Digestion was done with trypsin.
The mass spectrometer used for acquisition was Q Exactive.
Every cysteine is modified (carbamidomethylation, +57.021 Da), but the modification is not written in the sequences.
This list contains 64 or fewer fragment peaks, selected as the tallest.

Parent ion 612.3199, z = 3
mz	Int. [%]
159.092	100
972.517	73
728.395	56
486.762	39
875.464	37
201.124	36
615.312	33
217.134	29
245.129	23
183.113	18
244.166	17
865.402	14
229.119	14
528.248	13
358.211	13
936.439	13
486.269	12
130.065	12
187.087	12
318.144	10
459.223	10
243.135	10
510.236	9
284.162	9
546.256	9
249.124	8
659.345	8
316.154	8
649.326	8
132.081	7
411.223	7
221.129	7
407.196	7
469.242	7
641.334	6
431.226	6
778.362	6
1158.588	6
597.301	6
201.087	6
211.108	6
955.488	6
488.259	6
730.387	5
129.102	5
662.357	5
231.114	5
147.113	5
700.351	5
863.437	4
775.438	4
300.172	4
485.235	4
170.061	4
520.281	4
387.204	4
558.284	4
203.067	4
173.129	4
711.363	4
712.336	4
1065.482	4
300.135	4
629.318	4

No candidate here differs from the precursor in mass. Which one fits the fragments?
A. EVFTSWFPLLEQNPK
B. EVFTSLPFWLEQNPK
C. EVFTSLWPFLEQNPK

C, i.e. EVFTSLWPFLEQNPK. Match counts for b and y ions: 8 for A, 9 for B and 13 for C.

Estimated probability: 99%
Peak identities: y1-H2O 129.102 | y1 147.113 | W immonium 159.092 | a2 201.124 | b2-H2O 211.108 | int. PF-CO 217.134 | int. FT-CO 221.129 | b2 229.119 | int. FT-H2O 231.114 | int. LE 243.135 | y2 244.166 | int. PF 245.129 | int. FT 249.124 | int. LW 300.172 | y3 358.211 | int. SLW 387.204 | b4-H2O 459.223 | y4-NH3 469.242 | int. LEQN 485.235 | y4 486.269 | y8++ 486.762 | int. TSLW 488.259 | b5-H2O 546.256 | y5-H2O 597.301 | y5 615.312 | b6-H2O 659.345 | y6-NH3 711.363 | y6 728.395 | y12++ 730.387 | b7 863.437 | y7 875.464 | y8-NH3 955.488 | y8 972.517 | y9 1158.588